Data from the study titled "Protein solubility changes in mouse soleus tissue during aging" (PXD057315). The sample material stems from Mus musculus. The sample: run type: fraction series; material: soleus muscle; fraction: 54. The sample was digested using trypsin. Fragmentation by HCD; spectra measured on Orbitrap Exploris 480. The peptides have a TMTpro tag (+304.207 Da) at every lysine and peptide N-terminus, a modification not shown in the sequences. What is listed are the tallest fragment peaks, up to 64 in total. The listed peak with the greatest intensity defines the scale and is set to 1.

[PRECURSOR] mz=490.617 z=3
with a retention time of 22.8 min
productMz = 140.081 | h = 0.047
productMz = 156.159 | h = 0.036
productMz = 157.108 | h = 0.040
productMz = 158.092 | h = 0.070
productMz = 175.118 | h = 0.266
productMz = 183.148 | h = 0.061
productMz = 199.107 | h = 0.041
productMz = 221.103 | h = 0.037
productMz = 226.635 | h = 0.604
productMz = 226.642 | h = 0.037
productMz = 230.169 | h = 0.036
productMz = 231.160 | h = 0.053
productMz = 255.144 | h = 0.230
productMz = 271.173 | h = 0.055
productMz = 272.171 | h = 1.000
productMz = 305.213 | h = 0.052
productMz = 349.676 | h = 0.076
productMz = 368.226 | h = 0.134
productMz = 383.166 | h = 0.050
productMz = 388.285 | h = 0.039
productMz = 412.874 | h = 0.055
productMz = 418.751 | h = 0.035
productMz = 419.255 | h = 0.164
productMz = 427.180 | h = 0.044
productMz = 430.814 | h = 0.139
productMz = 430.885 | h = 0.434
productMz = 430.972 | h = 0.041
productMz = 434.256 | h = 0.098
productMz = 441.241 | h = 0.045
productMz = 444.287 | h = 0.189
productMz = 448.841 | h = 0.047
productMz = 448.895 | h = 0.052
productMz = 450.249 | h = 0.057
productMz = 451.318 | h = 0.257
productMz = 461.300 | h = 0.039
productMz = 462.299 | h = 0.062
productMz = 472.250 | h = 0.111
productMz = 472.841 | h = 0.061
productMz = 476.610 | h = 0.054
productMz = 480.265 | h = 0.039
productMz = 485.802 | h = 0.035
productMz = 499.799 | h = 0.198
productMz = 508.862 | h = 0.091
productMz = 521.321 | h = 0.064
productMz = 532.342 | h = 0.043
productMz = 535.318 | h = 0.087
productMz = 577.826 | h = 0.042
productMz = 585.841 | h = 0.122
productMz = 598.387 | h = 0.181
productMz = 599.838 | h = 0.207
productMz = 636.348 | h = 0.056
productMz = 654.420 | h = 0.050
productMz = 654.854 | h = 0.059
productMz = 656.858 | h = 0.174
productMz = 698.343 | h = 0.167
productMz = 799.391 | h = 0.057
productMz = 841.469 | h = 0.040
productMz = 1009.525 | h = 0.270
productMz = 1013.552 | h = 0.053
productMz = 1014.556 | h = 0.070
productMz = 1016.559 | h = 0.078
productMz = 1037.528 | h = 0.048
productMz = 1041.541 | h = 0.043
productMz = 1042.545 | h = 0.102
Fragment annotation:
- y1 +R, 175.118
- y2 +P, 272.171
- y4 +AE, 472.250
- y6 +PE, 698.343
- y6²⁺, 349.676
- y7 +T, 799.391
- y9 +PL, 1009.525
- b1²⁺ +R, 231.160
- b6²⁺, 499.799
- b7²⁺ +A, 535.318
- b8²⁺ +E, 599.838
- y1-H2O, 157.108
- y1-NH3, 158.092
- y2-NH3, 255.144
- b2-NH3²⁺, 271.173
- b3-NH3, 654.420
- int. PEAE, 427.180
- intact tag, 305.213
Interpretation: RPLTPEAEPR 99%
Elemental formula: C58[13C]7H109N17[15N]2O19 | Calculated monoisotopic mass: 1468.8323 Da | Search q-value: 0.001 | Protein match: Steryl-sulfatase (Sts, P50427) | Protein positions: 520-529 | Protein's organism: Mus musculus | Precursor neutral mass: 1468.829 Da | Order taken from the database: P2-L3, P5-E6